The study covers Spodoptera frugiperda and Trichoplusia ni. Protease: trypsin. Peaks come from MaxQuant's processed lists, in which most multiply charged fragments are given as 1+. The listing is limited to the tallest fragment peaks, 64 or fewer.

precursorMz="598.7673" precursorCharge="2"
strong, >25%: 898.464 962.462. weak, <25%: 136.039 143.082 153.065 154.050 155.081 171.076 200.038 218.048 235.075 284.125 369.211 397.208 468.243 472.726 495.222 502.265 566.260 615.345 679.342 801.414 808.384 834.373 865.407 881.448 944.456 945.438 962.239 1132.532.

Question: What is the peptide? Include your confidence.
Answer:
* SM[Oxidation]PGEIANM[Oxidation]SK | 99%

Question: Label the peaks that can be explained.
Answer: {"internal-PG": 155.081, "b2-CH4SO": 171.076, "b2": 235.075, "internal-PGE": 284.125, "internal-PGEI": 397.208, "internal-PGEIA": 468.243, "y9-H2O(2+)": 472.726, "y4": 495.222, "y5-CH4SO": 502.265, "y5": 566.260, "y6-CH4SO": 615.345, "y6": 679.342, "y8-CH4SO": 801.414, "y7": 808.384, "y8": 865.407, "y9-CH4SO": 898.464, "y9-H2O": 944.456, "y9-NH3": 945.438, "y9": 962.462}

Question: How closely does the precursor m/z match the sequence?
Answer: Error -1.1 ppm vs. calculated m/z 598.7679.

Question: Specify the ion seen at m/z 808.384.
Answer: The peak at m/z 808.384 is assigned to y7, which represents the last 7 residues (EIANMSK), charge 1+.